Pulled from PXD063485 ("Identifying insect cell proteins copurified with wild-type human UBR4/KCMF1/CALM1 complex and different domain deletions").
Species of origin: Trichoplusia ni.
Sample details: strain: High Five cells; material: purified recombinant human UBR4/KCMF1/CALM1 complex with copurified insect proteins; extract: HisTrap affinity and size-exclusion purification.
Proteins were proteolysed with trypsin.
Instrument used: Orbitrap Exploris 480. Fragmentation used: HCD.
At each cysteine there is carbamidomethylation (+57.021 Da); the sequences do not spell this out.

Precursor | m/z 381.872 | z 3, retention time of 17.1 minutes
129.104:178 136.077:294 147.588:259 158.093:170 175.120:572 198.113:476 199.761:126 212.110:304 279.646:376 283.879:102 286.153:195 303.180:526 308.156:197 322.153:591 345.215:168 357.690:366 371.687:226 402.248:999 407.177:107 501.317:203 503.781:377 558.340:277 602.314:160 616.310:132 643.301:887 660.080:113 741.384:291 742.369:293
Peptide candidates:
#1 HREYGVVQR	0.99
Modifications: none; Theoretical neutral mass: 1142.5945 Da; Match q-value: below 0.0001; Taxon: Trichoplusia ni
Fragment ions:
ion	m/z
y3	402.248
b5	643.301
b5++	322.153
y1	175.120
y2	303.180
y8++	503.781
b3++	212.110
immonium Y	136.077
b6	742.369
y5	558.340
b2++	147.588
b6++	371.687
y4	501.317
y2-NH3	286.153
y1-NH3	158.093